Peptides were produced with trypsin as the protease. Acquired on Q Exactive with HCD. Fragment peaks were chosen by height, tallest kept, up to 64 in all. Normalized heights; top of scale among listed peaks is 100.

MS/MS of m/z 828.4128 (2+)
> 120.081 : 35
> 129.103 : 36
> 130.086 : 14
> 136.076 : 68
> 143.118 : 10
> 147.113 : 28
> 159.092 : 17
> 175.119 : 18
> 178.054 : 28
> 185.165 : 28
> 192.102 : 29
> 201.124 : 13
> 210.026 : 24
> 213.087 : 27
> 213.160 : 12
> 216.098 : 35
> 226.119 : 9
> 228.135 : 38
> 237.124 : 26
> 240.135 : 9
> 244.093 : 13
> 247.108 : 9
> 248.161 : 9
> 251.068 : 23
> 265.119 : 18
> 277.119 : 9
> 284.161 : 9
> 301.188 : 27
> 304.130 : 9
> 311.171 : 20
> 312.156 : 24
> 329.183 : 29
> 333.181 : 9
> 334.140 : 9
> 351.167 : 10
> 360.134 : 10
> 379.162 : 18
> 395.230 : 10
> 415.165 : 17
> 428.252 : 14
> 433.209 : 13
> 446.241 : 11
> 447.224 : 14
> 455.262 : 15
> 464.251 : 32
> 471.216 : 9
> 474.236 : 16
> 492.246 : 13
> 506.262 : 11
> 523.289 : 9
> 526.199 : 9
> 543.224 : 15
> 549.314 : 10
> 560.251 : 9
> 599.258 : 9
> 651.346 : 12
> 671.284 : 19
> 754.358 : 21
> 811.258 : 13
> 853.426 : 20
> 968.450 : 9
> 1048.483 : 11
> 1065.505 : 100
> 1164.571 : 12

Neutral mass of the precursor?
Taking the proton mass 1.00728 off the m/z and then multiplying by 2 gives 1654.811 Da.

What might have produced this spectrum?
1. YTGGLVPDVCQQFTK | near certain, 99%

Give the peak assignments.
immonium F (120.081) | y1-H2O (129.103) | y1-NH3 (130.086) | immonium Y (136.076) | y1 (147.113) | internal TGG (216.098) | internal GGL (228.135) | a2 (237.124) | b2-H2O (247.108) | y2 (248.161) | b2 (265.119) | b3-H2O (304.130) | internal VPD (312.156) | internal TGGL (329.183) | a4 (351.167) | internal CQQ (360.134) | b4 (379.162) | y3 (395.230) | internal PDVC (415.165) | a5 (464.251) | b5-H2O (474.236) | b5 (492.246) | y4-NH3 (506.262) | y4 (523.289) | internal PDVCQ (543.224) | y5 (651.346) | internal PDVCQQ (671.284) | y6 (754.358) | y7 (853.426) | y8 (968.450) | y9-NH3 (1048.483) | y9 (1065.505) | y10 (1164.571)